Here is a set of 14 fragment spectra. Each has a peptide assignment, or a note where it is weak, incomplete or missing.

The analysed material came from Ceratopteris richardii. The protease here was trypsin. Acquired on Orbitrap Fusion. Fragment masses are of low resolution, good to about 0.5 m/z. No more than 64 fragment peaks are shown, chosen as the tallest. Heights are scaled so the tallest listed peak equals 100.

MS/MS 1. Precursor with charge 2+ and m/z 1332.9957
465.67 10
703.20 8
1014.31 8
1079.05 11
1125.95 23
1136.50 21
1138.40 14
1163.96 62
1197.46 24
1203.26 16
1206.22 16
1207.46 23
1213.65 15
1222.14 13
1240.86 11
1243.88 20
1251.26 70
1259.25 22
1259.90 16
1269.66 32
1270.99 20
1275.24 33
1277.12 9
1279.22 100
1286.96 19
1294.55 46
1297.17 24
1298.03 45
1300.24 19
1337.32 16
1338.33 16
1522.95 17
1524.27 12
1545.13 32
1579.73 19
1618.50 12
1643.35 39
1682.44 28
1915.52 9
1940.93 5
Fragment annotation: -
Candidate sequences: none found

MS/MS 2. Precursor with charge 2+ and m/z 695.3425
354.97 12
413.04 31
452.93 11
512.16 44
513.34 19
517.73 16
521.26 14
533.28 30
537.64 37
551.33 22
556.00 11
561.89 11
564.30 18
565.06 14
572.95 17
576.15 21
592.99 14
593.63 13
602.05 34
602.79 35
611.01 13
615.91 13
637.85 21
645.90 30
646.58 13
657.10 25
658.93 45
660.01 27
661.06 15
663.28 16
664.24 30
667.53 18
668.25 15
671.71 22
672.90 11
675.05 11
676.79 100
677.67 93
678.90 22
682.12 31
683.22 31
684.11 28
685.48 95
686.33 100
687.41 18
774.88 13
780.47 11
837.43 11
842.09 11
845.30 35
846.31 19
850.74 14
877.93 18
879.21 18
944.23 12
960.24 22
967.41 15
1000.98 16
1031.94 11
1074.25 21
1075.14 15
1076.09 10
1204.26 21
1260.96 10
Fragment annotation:
* 413.04 = y3
* 512.16 = y4
* 611.01 = y5
* 682.12 = y6
* 845.30 = y7
* 960.24 = y8
* 1074.25 = y10
* 537.64 = y10^2
* 602.05 = y11^2
* 645.90 = y12^2
* 354.97 = b4-H2O
* 686.33 = prec-H2O^2
* 513.34 = y4+i
* 846.31 = y7+i
* 1075.14 = y10+i
Candidate sequences:
- VSEGGDYAVVTHR 95%
Molecular formula: C59H92N18O21 | Calculated monoisotopic mass: 1388.6684 Da | Precursor mass error: +1.4 ppm | Intensity explained: 29% | Bonds covered: 9 of 12 | Taxon: Ceratopteris richardii

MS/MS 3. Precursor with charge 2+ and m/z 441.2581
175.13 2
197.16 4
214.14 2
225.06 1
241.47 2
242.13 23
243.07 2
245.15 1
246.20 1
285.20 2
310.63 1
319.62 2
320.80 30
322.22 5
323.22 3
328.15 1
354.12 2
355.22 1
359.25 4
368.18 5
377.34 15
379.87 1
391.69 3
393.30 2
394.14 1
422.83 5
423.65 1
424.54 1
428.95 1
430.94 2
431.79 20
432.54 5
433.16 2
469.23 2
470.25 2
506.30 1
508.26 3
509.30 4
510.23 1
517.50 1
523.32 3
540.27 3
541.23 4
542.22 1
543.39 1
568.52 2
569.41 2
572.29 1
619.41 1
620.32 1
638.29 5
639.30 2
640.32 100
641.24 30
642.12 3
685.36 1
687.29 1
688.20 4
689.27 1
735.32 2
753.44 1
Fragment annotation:
* 359.25 = y3
* 640.32 = y6
* 320.80 = y6^2
* 377.34 = y7^2
* 242.13 = b3
* 523.32 = b6
* 735.32 = b8
* 214.14 = a3
* 431.79 = prec-H2O^2
* 641.24 = y6+i
Candidate sequences:
- GAIPALPDK 90%
Molecular formula: C40H68N10O12 | Calculated monoisotopic mass: 880.5018 Da | Precursor mass error: -0.2 ppm | Intensity explained: 67% | Bonds covered: 4 of 8

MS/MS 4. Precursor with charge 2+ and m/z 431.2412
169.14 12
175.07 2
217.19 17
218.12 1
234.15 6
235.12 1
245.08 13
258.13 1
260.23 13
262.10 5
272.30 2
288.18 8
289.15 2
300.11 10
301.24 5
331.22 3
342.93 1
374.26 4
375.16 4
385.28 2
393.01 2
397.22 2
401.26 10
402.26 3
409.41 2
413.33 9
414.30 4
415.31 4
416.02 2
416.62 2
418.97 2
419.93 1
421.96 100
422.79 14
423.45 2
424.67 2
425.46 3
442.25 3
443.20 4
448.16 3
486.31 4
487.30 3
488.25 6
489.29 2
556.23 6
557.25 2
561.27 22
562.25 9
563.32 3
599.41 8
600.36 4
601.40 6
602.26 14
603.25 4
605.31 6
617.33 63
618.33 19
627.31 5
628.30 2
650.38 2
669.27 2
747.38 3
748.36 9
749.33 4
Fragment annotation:
* 260.23 = y2
* 375.16 = y3
* 488.25 = y4
* 617.33 = y5
* 748.36 = y6
* 245.08 = b2
* 374.26 = b3
* 602.26 = b5
* 599.41 = y5-H2O
* 300.11 = y5-H2O^2
* 217.19 = a2
* 421.96 = prec-H2O^2
* 489.29 = y4+i
* 603.25 = b5+i
* 618.33 = y5+i
* 749.33 = y6+i
Candidate sequences:
- LMELDLK 85%
Molecular formula: C38H68N8O12S | Calculated monoisotopic mass: 860.4677 Da | Precursor mass error: +0.1 ppm | Intensity explained: 59% | Bonds covered: 5 of 6

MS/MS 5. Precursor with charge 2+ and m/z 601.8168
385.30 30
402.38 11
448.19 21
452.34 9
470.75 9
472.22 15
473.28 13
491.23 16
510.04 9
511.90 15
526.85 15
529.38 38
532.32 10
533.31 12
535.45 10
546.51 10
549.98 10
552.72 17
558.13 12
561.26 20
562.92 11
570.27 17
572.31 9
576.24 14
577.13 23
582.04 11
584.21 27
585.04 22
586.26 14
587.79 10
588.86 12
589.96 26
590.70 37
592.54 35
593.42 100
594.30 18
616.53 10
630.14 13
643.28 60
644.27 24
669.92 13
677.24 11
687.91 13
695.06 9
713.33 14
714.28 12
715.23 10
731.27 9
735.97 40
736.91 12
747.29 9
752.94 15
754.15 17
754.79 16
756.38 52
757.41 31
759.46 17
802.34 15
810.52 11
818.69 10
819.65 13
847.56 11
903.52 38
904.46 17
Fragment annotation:
* 385.30 = y3
* 472.22 = y4
* 529.38 = y5
* 643.28 = y6
* 756.38 = y7
* 903.52 = y8
* 731.27 = b8
* 713.33 = b8-H2O
* 592.54 = prec-H2O^2
* 644.27 = y6+i
* 757.41 = y7+i
* 904.46 = y8+i
Candidate sequences:
- NGGAFLNGSPIR 85%
Molecular formula: C52H83N17O16 | Calculated monoisotopic mass: 1201.6204 Da | Precursor mass error: -1.1 ppm | Intensity explained: 30% | Bonds covered: 6 of 11 | Taxon: Ceratopteris richardii

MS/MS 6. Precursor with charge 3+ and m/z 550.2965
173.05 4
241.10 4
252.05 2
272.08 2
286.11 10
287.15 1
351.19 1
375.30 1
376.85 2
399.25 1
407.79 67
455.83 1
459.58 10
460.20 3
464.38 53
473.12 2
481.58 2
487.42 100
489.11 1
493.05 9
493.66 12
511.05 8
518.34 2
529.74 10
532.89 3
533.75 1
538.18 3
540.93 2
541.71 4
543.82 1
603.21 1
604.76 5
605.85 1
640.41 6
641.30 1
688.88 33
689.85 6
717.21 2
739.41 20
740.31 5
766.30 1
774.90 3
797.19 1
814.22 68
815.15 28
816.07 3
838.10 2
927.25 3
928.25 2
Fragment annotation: -
Candidate sequences: unassigned

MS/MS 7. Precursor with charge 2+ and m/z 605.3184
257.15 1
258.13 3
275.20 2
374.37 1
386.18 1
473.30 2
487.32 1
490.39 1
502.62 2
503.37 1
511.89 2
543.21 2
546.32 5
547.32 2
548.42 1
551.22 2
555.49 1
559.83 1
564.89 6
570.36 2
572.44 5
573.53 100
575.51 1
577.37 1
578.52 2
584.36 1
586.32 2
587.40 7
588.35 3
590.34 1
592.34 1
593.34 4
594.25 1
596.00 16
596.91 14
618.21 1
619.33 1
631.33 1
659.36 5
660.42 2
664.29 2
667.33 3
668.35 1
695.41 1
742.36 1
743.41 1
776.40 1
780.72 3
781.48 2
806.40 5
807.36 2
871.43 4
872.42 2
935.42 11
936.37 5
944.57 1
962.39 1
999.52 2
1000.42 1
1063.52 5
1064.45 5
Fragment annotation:
* 275.20 = y2
* 664.29 = y5
* 546.32 = b4
* 659.36 = b5
* 806.40 = b6
* 935.42 = b7
* 1063.52 = b8
* 258.13 = y2-NH3
* 596.00 = prec-H2O^2
* 547.32 = b4+i
* 660.42 = b5+i
* 807.36 = b6+i
* 936.37 = b7+i
Candidate sequences:
- RLFEIM[+15.9949]EQK 80%

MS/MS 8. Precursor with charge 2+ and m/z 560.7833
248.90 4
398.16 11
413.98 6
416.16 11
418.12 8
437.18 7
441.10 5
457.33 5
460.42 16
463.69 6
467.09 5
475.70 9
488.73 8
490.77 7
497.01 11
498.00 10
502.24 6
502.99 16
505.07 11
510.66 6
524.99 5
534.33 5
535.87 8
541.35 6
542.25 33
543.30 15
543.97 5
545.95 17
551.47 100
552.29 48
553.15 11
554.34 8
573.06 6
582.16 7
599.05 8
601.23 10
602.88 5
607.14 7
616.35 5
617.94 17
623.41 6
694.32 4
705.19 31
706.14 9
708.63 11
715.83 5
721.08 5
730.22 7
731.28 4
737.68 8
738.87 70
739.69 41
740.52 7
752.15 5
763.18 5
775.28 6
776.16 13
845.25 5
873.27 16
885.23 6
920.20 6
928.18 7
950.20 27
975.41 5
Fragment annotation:
* 617.94 = y6
* 705.19 = y7
* 920.20 = y10
* 460.42 = y10^2
* 416.16 = b5
* 502.99 = b6
* 775.28 = y8-NH3
* 398.16 = b5-H2O
* 730.22 = b9-H2O
* 928.18 = b11-H2O
* 551.47 = prec-H2O^2
* 706.14 = y7+i
Candidate sequences:
- SLGASSSSAPTR 35%

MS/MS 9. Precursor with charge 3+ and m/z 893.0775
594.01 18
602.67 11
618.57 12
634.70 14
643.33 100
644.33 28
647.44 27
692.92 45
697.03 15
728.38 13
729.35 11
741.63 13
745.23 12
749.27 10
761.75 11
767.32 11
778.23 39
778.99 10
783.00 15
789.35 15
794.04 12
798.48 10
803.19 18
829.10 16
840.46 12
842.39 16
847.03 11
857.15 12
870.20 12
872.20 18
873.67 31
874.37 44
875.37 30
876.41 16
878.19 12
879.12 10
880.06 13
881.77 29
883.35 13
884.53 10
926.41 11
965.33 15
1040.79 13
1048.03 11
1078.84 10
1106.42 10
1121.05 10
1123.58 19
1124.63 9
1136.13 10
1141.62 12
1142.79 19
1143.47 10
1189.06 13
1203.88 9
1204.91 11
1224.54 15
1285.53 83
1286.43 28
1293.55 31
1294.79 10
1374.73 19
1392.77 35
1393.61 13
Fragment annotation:
* 926.41 = y8
* 1285.53 = y11
* 643.33 = y11^2
* 692.92 = y12^2
* 728.38 = y13^2
* 778.23 = y14^2
* 965.33 = y17^2
* 749.27 = b6
* 1123.58 = b9
* 1293.55 = b11
* 1392.77 = b12
* 697.03 = b12^2
* 803.19 = b14^2
* 647.44 = b11^2 or y6-H2O
* 1124.63 = b9+i
* 1286.43 = y11+i
* 1393.61 = b12+i
Candidate sequences:
- EYDLDLFNIVAVPDFNM[+15.9949]GAM[+15.9949]ENK 90%
Molecular formula: C118H177N27O40S2 | Calculated monoisotopic mass: 2676.2088 Da | Precursor mass error: +0.7 ppm | Intensity explained: 43% | Bonds covered: 7 of 22

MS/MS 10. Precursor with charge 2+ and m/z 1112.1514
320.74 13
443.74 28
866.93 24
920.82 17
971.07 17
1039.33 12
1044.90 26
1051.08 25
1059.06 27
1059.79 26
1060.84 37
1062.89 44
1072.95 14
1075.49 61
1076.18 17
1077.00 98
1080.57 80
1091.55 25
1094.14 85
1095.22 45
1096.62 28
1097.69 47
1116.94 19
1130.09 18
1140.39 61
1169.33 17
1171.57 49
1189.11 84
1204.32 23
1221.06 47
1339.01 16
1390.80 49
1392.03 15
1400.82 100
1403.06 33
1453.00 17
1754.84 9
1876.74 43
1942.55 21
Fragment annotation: -
Candidate sequences: no confident match

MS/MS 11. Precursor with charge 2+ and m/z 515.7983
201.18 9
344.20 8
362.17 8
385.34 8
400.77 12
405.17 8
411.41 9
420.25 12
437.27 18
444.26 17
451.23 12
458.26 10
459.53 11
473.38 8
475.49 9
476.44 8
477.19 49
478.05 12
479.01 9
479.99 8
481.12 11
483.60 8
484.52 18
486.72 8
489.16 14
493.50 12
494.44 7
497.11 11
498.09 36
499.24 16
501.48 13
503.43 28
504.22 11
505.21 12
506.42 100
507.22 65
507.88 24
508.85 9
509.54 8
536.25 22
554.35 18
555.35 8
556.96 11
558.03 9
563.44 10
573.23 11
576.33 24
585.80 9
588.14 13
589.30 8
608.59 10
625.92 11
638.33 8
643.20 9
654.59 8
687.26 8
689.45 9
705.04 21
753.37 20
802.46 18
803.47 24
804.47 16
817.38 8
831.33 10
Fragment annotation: -
Candidate sequences: not identified

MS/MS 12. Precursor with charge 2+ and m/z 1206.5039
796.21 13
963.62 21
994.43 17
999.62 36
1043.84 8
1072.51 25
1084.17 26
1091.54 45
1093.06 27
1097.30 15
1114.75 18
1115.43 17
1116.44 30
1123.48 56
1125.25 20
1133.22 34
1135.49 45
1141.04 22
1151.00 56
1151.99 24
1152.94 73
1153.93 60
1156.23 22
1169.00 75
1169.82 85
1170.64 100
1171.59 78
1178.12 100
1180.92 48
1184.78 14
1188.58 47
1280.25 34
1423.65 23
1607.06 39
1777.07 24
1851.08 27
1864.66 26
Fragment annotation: -
Candidate sequences: not identified

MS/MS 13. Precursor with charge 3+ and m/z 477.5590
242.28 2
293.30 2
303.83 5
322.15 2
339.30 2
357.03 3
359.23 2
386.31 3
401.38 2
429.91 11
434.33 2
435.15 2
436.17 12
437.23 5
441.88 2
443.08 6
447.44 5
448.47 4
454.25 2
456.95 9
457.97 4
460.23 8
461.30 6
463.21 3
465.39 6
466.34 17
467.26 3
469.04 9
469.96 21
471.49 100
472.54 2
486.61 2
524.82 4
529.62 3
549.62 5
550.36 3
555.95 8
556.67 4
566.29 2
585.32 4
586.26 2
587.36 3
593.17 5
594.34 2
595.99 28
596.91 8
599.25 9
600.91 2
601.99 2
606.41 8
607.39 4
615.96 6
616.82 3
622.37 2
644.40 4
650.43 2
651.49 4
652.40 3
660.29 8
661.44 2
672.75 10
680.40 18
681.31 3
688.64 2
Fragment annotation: -
Candidate sequences: unknown

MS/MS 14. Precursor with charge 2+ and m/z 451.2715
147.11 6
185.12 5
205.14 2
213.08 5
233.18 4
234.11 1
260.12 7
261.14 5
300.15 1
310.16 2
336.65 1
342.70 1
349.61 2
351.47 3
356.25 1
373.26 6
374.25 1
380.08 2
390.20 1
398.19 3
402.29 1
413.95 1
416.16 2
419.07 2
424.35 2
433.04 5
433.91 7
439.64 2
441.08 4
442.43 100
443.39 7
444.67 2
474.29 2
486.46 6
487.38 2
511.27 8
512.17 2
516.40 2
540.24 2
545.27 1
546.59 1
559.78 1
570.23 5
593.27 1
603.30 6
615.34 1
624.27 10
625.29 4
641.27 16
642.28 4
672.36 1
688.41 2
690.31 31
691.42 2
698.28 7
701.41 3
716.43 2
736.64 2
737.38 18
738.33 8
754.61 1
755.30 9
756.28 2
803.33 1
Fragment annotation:
* 147.11 = y1
* 373.26 = y3
* 486.46 = y4
* 701.41 = y6
* 416.16 = b4
* 642.28 = b6
* 755.30 = b7
* 398.19 = b4-H2O
* 511.27 = b5-H2O
* 624.27 = b6-H2O
* 737.38 = b7-H2O
* 442.43 = prec-H2O^2
* 374.25 = y3+i
* 487.38 = y4+i
* 756.28 = b7+i
Candidate sequences:
- EASQIIIK 80%